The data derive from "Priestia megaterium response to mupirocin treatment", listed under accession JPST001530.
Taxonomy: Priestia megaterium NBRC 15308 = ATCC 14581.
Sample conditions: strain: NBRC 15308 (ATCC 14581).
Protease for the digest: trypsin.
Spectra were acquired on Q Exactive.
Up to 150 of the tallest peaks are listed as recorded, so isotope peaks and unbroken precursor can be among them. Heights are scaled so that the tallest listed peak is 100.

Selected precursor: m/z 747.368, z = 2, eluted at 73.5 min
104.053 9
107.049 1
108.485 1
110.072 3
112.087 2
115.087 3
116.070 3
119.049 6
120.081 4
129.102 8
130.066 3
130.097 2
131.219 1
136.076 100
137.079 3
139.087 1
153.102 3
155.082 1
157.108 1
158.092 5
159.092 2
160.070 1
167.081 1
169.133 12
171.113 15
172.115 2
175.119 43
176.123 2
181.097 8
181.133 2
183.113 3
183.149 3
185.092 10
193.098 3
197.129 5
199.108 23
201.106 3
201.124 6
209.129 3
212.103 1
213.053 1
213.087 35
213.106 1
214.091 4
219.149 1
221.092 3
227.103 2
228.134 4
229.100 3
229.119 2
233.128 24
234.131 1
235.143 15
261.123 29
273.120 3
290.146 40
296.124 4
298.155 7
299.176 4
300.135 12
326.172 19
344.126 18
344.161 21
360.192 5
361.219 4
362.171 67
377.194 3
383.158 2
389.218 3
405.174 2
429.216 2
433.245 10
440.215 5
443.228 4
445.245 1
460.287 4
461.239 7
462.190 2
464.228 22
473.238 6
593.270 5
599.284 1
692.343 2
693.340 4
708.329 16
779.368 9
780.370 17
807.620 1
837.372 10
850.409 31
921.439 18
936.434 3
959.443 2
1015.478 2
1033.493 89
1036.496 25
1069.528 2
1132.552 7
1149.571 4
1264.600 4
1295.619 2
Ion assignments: Imm-R-NH3 (112.087) | Imm-F (120.081) | Imm-Y (136.076) | Imm-Y iso1 (137.079) | y1-H2O (157.108) | y1-NH3 (158.092) | VP-CO internal (169.133) | a2 (171.113) | a2 iso1 (172.115) | y1 (175.119) | y1 iso1 (176.123) | b2-H2O (181.097) | VP internal (197.129) | b2 (199.108) | VE-CO internal (201.124) | VE internal (229.119) | PY-CO internal (233.128) | PY-CO internal iso1 (234.131) | PY internal (261.123) | y2-NH3 (273.120) | y2 (290.146) | PVE internal (326.172) | b3-H2O (344.161) | PYV internal (360.192) | b3 (362.171) | y3 (405.174) | a4 (433.245) | b4-H2O (443.228) | b4 (461.239) | y4 (462.190) | PVEF internal (473.238) | y6 (708.329) | y7 (837.372) | y8 (936.434) | y9-H2O (1015.478) | y9 (1033.493) | y10 (1132.552) | y11 (1295.619)
Peptide matches: {"TPYVPVEFVGDDR": "very strong"}
Chemical formula: C68H100N16O22
Backbone bonds with an ion: 10 of 12
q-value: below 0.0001
Protein match: Ferredoxin--NADP reductase (yumC, A0A0B6A7A6)
Organism: Priestia megaterium
Precursor neutral mass: 1492.721 Da
Probable co-eluting peptide: MPDLNAASVESAMR [z=2] - b2 (229.100) | b3 (344.126) | y3 (377.194) | y4 (464.228) | y5 (593.270) | y6 (692.343) | y7 (779.368) | y8 (850.409) | y9 (921.439)